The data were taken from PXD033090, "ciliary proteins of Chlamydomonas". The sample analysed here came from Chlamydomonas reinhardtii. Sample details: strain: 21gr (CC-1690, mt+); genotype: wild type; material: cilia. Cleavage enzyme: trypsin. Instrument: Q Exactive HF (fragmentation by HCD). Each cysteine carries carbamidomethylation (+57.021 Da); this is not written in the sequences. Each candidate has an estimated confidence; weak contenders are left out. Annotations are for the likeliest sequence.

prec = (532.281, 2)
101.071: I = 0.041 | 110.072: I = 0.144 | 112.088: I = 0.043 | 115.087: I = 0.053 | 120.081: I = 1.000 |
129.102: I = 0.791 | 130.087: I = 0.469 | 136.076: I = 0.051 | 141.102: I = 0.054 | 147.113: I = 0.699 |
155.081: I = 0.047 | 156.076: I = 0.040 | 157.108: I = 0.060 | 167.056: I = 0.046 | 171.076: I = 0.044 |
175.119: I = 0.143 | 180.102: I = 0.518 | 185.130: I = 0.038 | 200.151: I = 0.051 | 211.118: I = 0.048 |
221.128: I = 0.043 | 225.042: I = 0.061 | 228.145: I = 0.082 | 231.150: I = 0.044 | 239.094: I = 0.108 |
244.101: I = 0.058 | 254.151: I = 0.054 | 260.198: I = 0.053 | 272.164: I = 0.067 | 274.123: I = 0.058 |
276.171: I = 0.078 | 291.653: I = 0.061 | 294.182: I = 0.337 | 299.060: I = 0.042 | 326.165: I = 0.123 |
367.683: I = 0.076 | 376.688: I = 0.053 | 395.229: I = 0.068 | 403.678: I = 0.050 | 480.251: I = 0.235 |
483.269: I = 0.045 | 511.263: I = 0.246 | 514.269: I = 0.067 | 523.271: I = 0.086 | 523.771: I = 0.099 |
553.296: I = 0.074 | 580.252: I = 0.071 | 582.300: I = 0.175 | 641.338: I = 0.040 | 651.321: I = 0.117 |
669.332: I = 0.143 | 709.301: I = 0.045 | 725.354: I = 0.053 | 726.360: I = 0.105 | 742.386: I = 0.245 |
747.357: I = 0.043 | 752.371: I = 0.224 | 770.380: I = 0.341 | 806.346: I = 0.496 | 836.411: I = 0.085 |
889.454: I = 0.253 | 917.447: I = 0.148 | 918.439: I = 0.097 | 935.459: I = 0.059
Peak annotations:
- 112.088: R-17 immonium
- 120.081: F immonium
- 129.102: y1-18
- 130.087: y1-17
- 147.113: y1
- 155.081: internal PG
- 200.151: a2
- 211.118: b2-17
- 228.145: b2
- 276.171: y2-18
- 291.653: b6(2+)
- 294.182: y2
- 326.165: b7-18(2+)
- 376.688: b8-18(2+)
- 395.229: y3
- 483.269: a5
- 511.263: b5
- 523.271: precursor-18(2+)
- 523.771: precursor-17(2+)
- 553.296: y5
- 582.300: b6
- 641.338: a7
- 651.321: b7-18
- 669.332: b7
- 742.386: a8
- 752.371: b8-18
- 770.380: b8
- 836.411: y8
- 889.454: a9
- 917.447: b9
Call: RAPGEASTFK
Assignment confidence: almost certain, 99%
Other contenders: none in contention
Molecular formula: C46H74N14O15
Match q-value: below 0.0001
Protein match: Uncharacterized protein (CHLRE_16g657650v5, A8J8I8)
Position in protein: 43-52
Residues whose order the peaks leave open: R1-A2, P3-E5